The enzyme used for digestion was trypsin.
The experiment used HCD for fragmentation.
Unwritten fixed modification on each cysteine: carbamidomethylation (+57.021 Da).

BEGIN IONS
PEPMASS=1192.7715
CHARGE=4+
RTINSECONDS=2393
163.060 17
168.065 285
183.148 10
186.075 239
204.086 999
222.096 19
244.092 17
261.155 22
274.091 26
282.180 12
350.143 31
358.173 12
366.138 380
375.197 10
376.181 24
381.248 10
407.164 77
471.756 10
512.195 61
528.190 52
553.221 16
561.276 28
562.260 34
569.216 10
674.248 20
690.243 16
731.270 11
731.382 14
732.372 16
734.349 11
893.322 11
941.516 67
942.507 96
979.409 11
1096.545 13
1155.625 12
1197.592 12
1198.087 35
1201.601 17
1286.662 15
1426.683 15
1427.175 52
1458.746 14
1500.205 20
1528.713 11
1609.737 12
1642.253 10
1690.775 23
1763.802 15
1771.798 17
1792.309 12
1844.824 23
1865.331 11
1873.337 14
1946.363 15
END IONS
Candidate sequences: no confident match
Measured neutral mass: 4767.057 Da